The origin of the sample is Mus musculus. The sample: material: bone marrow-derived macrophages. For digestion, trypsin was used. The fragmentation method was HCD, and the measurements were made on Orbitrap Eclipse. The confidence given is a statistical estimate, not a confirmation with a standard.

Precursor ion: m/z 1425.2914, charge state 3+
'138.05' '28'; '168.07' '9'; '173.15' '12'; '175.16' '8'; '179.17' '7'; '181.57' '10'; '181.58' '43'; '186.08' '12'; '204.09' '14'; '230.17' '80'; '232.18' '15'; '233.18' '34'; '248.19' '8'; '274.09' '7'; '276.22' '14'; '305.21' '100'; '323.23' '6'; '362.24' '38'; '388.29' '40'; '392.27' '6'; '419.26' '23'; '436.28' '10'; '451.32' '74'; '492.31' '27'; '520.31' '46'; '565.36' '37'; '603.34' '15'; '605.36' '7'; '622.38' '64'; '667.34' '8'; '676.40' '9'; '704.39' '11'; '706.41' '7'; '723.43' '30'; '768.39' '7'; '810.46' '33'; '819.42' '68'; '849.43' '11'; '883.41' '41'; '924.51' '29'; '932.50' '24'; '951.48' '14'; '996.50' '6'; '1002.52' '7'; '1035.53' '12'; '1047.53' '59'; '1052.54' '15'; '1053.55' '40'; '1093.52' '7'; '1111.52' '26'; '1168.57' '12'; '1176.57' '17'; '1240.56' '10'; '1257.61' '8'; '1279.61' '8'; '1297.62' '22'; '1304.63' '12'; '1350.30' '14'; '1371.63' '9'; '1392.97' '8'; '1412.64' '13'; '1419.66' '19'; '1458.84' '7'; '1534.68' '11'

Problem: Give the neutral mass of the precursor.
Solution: 4272.852 Da. Working: subtract the proton mass 1.00728 from the m/z, then multiply by 3.

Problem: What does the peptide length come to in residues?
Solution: Residue count: 30.

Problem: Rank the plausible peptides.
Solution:
* (+304.21)-GGTM(+15.99)TDLDEQDDES(+79.97)M(+15.99)ETTGK(+304.21)DEDENSTGNK(+304.21), probability 0.85
* (+304.21)-GGTM(+15.99)TDLDEQDDESM(+15.99)ETT(+79.97)GK(+304.21)DEDENSTGNK(+304.21), probability 0.05
* (+304.21)-GGTM(+15.99)TDLDEQDDESM(+15.99)ET(+79.97)TGK(+304.21)DEDENSTGNK(+304.21), probability 0.05
The peaks do not settle the modification site.

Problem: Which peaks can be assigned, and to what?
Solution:
whole tag 305.21
b1 362.24
b2 419.26
y1 451.32
a3 492.31
b3 520.31
y2 565.36
b4-CH4SO 603.34
y3-NH3 605.36
y3 622.38
b4 667.34
b5-CH4SO 704.39
y4-NH3 706.41
y4 723.43
b5 768.39
y5 810.46
b6-CH4SO 819.42
b6 883.41
y6 924.51
b7-CH4SO 932.50
y12++ 951.48
b7 996.50
y7-H2O 1035.53
b8-CH4SO 1047.53
y14++ 1052.54
y7 1053.55
b8-H2O 1093.52
b8 1111.52
y8 1168.57
b9-CH4SO 1176.57
b9 1240.56
y9-H2O 1279.61
y9 1297.62
b10-CH4SO 1304.63
y10 1412.64
b11-CH4SO 1419.66
b12-CH4SO 1534.68

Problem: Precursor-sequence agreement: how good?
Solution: Against the calculated m/z of 1425.2908, the error is +0.4 ppm.

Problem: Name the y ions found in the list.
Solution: y1, y2, y3, y4, y5, y6, y7, y8, y9, y10, y12 and y14.